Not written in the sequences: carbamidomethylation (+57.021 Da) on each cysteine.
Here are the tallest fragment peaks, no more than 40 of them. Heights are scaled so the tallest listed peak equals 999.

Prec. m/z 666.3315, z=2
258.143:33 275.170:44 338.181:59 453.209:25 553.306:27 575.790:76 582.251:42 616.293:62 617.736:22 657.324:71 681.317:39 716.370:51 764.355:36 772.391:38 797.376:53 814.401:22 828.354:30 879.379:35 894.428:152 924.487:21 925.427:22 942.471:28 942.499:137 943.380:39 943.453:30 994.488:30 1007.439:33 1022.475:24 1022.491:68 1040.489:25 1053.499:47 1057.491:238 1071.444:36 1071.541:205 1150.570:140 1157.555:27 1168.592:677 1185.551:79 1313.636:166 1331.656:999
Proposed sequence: YPEGLRPEDQK [99%]
Modified residues: none
Formula: C58H90N16O20
Monoisotopic mass: 1330.6517 Da
Precursor mass error: -2.5 ppm
Share of listed intensity explained: 71%
Bonds covered: 8 of 10
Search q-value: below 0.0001
Peak labels: 275.170 y2, 616.293 y5, 772.391 y6, 942.499 y8, 1071.541 y9, 1168.592 y10, 716.370 b6, 942.471 b8, 1057.491 b9, 1185.551 b10, 258.143 y2-NH3, 924.487 y8-H2O, 575.790 y10-H2O²⁺, 1157.555 a10, 657.324 precursor-H2O²⁺, 1331.656 precursor, 553.306 internal PEGLR
Apparently also in the isolation window: NM(+15.99)QDM(+15.99)VEDYR (2+, m/z 666.76): 338.181 y2, 453.209 y3, 582.251 y4, 681.317 y5, 828.354 y6, 943.380 y7, 1071.444 y8

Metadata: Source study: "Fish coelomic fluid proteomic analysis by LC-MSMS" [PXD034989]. Protease used: trypsin. Acquired on timsTOF Pro.